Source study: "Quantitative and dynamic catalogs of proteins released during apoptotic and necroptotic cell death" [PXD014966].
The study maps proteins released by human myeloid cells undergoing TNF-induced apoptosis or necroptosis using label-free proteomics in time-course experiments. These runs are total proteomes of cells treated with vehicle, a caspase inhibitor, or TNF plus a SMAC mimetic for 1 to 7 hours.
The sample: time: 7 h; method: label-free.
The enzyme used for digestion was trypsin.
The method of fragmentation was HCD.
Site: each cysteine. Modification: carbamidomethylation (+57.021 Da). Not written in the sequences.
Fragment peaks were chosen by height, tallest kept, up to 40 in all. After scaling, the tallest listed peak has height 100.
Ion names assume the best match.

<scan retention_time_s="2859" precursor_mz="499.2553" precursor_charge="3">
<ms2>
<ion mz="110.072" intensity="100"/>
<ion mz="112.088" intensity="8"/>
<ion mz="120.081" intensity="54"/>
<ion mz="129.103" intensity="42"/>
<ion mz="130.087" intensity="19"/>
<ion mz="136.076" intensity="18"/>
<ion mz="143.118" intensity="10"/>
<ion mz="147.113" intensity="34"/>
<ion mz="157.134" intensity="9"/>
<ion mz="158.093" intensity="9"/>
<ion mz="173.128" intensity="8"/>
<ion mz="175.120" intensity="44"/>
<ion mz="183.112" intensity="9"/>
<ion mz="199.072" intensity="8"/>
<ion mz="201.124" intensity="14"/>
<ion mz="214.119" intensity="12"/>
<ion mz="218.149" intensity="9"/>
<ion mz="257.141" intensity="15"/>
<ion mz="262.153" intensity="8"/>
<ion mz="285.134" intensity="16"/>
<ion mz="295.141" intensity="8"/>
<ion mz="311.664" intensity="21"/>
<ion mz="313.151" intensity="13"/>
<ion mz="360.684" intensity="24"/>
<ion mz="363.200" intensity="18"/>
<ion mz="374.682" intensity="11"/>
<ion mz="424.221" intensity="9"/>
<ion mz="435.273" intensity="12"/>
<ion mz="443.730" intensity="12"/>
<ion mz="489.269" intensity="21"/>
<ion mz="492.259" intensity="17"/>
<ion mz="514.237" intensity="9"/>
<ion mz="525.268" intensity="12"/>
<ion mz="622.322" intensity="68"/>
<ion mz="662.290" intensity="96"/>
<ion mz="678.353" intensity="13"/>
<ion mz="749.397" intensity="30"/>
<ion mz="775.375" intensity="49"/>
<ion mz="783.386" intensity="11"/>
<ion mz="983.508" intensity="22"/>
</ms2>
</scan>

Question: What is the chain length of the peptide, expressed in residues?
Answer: 12 residues in total.

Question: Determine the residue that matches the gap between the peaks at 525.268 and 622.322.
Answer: The spacing comes out at 97.054. That corresponds to proline (P), residue mass 97.053.

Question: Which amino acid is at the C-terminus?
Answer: K (lysine).

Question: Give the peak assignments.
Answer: 112.088 -> imm R-NH3, 120.081 -> imm F, 129.103 -> y1-H2O, 130.087 -> y1-NH3, 136.076 -> imm Y, 147.113 -> y1, 295.141 -> int(PTN-H2O), 311.664 -> y5(2+), 313.151 -> int(PTN), 424.221 -> y3, 525.268 -> y4, 622.322 -> y5, 662.290 -> b5, 775.375 -> b6

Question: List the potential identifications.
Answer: FRNEDIVPTNYK, probability 0.99

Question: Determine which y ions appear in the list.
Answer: y1, y3, y4 and y5.

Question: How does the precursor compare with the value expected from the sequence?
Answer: Error in ppm: -1.8 (calculated m/z 499.2562).